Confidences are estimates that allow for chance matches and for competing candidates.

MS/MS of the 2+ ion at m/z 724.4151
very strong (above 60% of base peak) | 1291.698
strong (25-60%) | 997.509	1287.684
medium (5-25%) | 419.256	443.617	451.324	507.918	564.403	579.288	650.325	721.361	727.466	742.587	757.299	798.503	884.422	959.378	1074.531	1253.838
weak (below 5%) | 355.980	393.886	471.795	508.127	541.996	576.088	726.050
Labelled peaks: b_1+ 419.26, y_1+ 451.32, y_2+ 564.40, b_2+ 579.29, b_3+ 650.33, b_4+ 721.36, y_3+ 727.47, y_4+ 798.50, b_5+ 884.42, b_6+ 997.51
Suggested sequence: [TMTpro]-NC[Carbamidomethyl]AAYLK[TMTpro] (0.99)
PTMs: a TMTpro tag on the N-terminus, carbamidomethylation on C2 and a TMTpro tag on K7 | Chemical formula: C52[13C]14H108N12[15N]4O17S | Monoisotopic mass: 1446.8150 Da | Cleavages seen: 6 of 6 | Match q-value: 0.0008 | Neutral mass: 1446.816 Da

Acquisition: The biological source of the sample is Homo sapiens. Digestion was done with trypsin. Mass spectrometer: Q Exactive.